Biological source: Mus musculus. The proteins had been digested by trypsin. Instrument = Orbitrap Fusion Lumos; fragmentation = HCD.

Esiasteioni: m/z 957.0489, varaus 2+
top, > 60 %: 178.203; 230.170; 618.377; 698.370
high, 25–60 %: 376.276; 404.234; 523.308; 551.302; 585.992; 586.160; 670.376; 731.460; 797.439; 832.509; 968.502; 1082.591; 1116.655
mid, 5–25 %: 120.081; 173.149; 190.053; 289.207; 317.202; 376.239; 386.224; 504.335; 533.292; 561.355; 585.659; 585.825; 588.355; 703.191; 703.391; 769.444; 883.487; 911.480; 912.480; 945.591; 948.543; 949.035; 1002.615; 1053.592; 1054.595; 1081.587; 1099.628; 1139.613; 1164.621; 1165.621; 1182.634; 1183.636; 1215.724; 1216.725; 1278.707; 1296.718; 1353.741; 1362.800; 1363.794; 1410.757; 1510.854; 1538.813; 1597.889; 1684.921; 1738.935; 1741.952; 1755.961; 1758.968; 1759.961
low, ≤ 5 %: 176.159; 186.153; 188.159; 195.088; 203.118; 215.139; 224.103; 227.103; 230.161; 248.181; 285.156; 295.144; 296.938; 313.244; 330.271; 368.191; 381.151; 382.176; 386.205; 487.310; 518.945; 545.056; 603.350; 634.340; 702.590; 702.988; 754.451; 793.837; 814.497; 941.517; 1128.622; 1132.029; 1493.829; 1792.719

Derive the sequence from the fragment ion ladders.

The precursor ion (m/z 957.0489, charge 2+) has a neutral mass of 1912.083 Da.

y-ion ladder, read starting at the C-terminus, from H2O plus a proton (19.018):
y1 376.276: +357.258 = K(+229.16)
y2 504.335: +128.059 = Q
y3 561.355: +57.020 = G
y4 618.377: +57.022 = G
y5 731.460: +113.083 = L/I
y6 832.509: +101.049 = T
y7 945.591: +113.082 = L/I
y8 1002.615: +57.024 = G
y9 1116.655: +114.040 = N
y10 1215.724: +99.069 = V
y11 1362.800: +147.076 = F
Last y ion to whole peptide (MH+): 550.29 = a gap, not read here

b ladder from the N-terminus, baseline proton = 1.007:
b1 317.202: +316.195 = S with the terminal +229.16
b2 404.234: +87.032 = S
b3 551.302: +147.068 = F
b4 698.370: +147.068 = F
b5 797.439: +99.069 = V
b6 911.480: +114.041 = N
b7 968.502: +57.022 = G
b8 1081.587: +113.085 = L/I
b9 1182.634: +101.047 = T

(+229.16)-SSFFVNGLTLGGQK(+229.16), calculated mass 1912.082 Da, is the peptide that was matched. These steps cannot tell L from I.

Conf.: very high
Labelled peaks:
| m/z | ion |
|---|---|
| 120.081 | imm. F |
| 215.139 | int LT |
| 230.170 | whole tag |
| 285.156 | int NGL |
| 289.207 | a1 |
| 295.144 | int FF |
| 317.202 | b1 |
| 376.239 | a2 |
| 376.276 | y1 |
| 382.176 | int SFF |
| 386.205 | int NGLT |
| 386.224 | b2-H2O |
| 404.234 | b2 |
| 487.310 | y2-NH3 |
| 504.335 | y2 |
| 523.308 | a3 |
| 533.292 | b3-H2O |
| 551.302 | b3 |
| 561.355 | y3 |
| 618.377 | y4 |
| 670.376 | a4 |
| 698.370 | b4 |
| 731.460 | y5 |
| 769.444 | a5 |
| 797.439 | b5 |
| 814.497 | y6-H2O |
| 832.509 | y6 |
| 883.487 | a6 |
| 911.480 | b6 |
| 912.480 | b6 iso1 |
| 945.591 | y7 |
| 948.543 | prec-NH3 2+ |
| 968.502 | b7 |
| 1002.615 | y8 |
| 1053.592 | a8 |
| 1081.587 | b8 |
| 1099.628 | y9-NH3 |
| 1116.655 | y9 |
| 1164.621 | b9-H2O |
| 1182.634 | b9 |
| 1215.724 | y10 |
| 1362.800 | y11 |